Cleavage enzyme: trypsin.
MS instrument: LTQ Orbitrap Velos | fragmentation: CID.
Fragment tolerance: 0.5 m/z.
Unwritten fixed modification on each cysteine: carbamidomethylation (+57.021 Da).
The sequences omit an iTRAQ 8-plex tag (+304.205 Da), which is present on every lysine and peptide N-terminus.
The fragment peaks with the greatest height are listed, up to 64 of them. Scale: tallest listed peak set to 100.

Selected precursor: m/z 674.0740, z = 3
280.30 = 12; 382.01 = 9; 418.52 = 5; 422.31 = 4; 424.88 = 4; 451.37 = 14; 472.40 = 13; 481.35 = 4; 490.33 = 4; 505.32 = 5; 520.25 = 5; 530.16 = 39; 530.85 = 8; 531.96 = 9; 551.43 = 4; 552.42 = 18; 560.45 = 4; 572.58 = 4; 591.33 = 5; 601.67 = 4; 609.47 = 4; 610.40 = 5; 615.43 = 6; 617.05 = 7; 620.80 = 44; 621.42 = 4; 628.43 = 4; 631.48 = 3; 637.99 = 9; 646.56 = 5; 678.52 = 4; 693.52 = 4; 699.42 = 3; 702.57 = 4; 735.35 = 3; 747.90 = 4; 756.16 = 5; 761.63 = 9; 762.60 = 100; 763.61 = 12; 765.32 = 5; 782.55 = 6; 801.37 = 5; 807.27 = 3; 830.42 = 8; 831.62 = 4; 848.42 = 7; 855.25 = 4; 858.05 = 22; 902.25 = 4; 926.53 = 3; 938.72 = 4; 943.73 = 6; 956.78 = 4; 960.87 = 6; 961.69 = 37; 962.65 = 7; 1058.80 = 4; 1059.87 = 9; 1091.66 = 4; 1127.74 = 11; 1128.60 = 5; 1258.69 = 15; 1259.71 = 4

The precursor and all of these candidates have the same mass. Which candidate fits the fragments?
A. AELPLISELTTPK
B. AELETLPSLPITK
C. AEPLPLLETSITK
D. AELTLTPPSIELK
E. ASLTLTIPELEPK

B, namely AELETLPSLPITK.

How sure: high
Marked peaks: y4 762.60, b9-H2O^2+ 620.80, b7^2+ or y7^2+ 530.16, b6 961.69, y2 552.42, b9 1258.69, y1 451.37, b6-H2O^2+ 472.40, y4 iso1 763.61, b8-H2O 1127.74, y4^2+ 382.01, y7 1059.87, b5-H2O 830.42, b5 848.42, b2 505.32, b8-H2O iso1 1128.60, b10^2+ 678.52, b7 1058.80, b9 iso1 1259.71, b6^2+ 481.35